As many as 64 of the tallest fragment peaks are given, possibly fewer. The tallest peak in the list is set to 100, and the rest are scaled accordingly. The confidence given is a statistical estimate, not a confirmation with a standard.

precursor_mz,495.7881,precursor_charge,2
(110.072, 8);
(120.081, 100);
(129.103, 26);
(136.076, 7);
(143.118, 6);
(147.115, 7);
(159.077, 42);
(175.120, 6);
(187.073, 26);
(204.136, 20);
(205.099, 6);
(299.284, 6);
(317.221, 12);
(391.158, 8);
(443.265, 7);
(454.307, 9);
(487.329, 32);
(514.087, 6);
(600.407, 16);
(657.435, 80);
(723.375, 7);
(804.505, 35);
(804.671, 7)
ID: DAFGLGLLGK
Confidence: very high, 99%
Next best: none close
Chemical formula: C46H75N11O13; Theoretical neutral mass: 989.5546 Da; Mass error: +7.1 ppm; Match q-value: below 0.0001; Organism: Acididesulfobacillus acetoxydans; Precursor neutral mass: 989.562 Da
Peak assignments: imm(F) = 120.081, y_1-H2O = 129.103, y_1 = 147.115, a_2 = 159.077, b_2 = 187.073, y_2 = 204.136, int(FG) = 205.099, y_3 = 317.221, y_5 = 487.329, y_6 = 600.407, y_7 = 657.435, y_8 = 804.505

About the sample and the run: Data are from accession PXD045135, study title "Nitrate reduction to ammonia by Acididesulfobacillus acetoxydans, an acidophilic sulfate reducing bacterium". Origin (species): Acididesulfobacillus acetoxydans. Peptides were generated by digestion with trypsin. The instrument was Orbitrap Exploris 480, and the fragmentation method was HCD.